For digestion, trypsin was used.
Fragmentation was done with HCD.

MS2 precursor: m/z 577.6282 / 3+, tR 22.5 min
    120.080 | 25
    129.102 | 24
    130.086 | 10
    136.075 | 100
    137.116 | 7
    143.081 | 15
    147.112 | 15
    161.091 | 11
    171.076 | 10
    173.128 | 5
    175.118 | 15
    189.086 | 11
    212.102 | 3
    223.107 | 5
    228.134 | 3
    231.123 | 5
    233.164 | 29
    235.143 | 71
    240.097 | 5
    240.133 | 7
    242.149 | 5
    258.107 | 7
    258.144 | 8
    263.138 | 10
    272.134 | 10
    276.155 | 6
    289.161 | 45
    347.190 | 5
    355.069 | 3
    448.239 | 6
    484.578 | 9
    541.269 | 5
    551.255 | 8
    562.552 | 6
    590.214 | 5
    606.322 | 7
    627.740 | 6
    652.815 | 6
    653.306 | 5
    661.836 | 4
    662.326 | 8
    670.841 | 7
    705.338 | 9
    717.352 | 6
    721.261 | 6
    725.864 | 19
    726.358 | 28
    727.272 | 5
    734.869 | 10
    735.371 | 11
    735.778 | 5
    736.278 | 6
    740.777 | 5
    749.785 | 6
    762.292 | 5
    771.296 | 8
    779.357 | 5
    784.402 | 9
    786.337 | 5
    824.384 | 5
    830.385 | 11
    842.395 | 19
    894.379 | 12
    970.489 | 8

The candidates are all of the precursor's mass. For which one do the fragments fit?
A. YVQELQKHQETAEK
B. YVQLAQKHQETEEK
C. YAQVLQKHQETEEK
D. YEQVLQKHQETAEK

Best fit: A

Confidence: near certain
Annotated peaks: 129.102 y1-H2O | 130.086 y1-NH3 | 136.075 imm. Y | 147.112 y1 | 228.134 int VQ | 235.143 a2 | 240.097 int QE-H2O | 242.149 int LQ | 258.107 int QE | 258.144 y2-H2O | 263.138 b2 | 276.155 y2 | 347.190 y3 | 448.239 y4 | 541.269 y9-NH3²⁺ | 606.322 y10²⁺ | 661.836 y11-H2O²⁺ | 662.326 y11-NH3²⁺ | 670.841 y11²⁺ | 705.338 y6 | 725.864 y12-H2O²⁺ | 726.358 y12-NH3²⁺ | 734.869 y12²⁺ | 735.371 y12²⁺ isotope | 784.402 y13²⁺ | 824.384 y7-H2O | 842.395 y7 | 970.489 y8